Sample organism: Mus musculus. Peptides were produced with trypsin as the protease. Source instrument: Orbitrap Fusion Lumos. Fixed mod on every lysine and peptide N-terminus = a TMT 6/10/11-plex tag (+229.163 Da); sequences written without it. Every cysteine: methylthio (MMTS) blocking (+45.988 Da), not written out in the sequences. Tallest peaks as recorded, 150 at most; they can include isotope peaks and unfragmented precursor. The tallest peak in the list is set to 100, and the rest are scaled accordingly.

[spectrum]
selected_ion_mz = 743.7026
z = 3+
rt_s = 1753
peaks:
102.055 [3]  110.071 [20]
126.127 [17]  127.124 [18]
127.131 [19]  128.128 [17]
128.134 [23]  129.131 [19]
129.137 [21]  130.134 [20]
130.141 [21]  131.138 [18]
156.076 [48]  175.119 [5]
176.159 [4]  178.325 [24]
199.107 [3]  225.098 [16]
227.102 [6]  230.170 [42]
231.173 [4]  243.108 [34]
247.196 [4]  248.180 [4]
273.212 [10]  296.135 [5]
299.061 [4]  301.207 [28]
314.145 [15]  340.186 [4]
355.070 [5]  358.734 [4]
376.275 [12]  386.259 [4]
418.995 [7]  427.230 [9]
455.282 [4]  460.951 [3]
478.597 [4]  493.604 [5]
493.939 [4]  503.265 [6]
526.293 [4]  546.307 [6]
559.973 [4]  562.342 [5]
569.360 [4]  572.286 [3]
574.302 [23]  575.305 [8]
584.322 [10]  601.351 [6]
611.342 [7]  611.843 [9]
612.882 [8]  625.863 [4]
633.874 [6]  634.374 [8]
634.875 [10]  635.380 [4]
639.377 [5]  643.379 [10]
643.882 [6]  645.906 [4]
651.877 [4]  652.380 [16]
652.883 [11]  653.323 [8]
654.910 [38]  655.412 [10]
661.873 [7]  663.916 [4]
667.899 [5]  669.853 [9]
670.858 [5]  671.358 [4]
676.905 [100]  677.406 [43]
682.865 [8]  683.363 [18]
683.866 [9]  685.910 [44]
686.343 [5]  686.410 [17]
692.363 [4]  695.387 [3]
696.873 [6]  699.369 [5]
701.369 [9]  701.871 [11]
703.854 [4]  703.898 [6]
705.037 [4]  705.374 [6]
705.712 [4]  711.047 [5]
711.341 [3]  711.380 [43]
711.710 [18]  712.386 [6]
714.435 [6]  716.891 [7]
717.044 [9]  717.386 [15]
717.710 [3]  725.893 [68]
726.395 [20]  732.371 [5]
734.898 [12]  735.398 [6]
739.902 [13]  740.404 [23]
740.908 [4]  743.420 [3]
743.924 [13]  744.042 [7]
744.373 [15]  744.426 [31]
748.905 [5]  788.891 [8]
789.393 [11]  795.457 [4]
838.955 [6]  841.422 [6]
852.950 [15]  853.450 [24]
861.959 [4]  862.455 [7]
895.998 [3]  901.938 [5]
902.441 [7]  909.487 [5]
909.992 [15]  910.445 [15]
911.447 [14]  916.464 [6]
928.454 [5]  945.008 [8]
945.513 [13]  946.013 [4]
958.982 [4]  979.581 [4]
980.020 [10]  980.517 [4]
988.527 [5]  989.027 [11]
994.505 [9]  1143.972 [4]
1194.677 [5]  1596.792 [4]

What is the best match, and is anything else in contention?
APGEQES[Phospho]PKNPEIASH [very strong]

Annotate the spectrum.
102.055,imm E
110.071,imm H
126.127,reporter ion
127.124,reporter ion
127.131,reporter ion
128.128,reporter ion
128.134,reporter ion
129.131,reporter ion
129.137,reporter ion
130.134,reporter ion
130.141,reporter ion
131.138,reporter ion
156.076,y1
225.098,y2-H2O
230.170,tag ion
231.173,tag ion isotope
243.108,y2
273.212,a1
296.135,y3-H2O
301.207,b1
314.145,y3
340.186,PEI internal
427.230,y4
455.282,b3
569.360,PKN internal
584.322,b4
611.342,y9++
611.843,y9++ isotope
653.323,y6
711.047,prec-H3PO4+++
739.902,b10-H3PO4++
788.891,b10++
789.393,b10++ isotope
795.457,PKNPE internal
841.422,b6
852.950,b12-H3PO4++
853.450,b12-H3PO4++ isotope
901.938,b12++
902.441,b12++ isotope
909.487,b13-H3PO4++
910.445,b7-H3PO4
911.447,b7-H3PO4 isotope
945.008,b14-H3PO4++
945.513,b14-H3PO4++ isotope
946.013,b14-H3PO4++ 2nd isotope
988.527,b15-H3PO4++
989.027,b15-H3PO4++ isotope

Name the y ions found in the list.
y1, y2, y3, y4, y6 and y9.